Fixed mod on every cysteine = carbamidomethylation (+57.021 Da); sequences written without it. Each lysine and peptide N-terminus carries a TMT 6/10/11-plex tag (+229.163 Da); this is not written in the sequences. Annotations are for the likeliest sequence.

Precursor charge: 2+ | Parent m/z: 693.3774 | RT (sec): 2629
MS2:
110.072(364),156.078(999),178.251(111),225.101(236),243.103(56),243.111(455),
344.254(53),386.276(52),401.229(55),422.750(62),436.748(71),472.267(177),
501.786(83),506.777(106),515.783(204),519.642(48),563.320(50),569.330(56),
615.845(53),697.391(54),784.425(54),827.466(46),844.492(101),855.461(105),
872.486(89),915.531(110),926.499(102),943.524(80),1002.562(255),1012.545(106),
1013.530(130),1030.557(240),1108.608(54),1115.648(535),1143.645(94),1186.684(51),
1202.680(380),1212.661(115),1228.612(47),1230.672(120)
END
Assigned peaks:
imm. H	110.072
y1	156.078
y2-H2O	225.101
y2	243.111
b1	386.276
b5++	401.229
b6++	436.748
b7++	472.267
b8-H2O++	506.777
b8++	515.783
b9-H2O++	563.320
b3-NH3	569.330
b10++	615.845
b4-NH3	697.391
b5-NH3	784.425
a6	844.492
b6-NH3	855.461
b6	872.486
a7	915.531
b7-NH3	926.499
b7	943.524
a8	1002.562
b8-H2O	1012.545
b8-NH3	1013.530
b8	1030.557
a9	1115.648
b9	1143.645
a10	1202.680
b10-H2O	1212.661
b10	1230.672
Candidate: REAQSAASLSH
Match confidence: firm
Modifications: only the fixed ones; Error: +10.1 ppm; Matched intensity: 90%; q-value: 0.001; Organism: Desulfitobacterium hafniense; Measured neutral mass: 1384.740 Da; Order taken from the database: E2-S5

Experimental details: Organism of origin: Desulfitobacterium hafniense DCB-2. Conditions of this sample: strain: DCB-2; material: cells; extract: OFF-Gel peptide fraction; fraction: 10. Protein digestion was performed with trypsin. MS/MS on Orbitrap Fusion Lumos, fragmentation by HCD.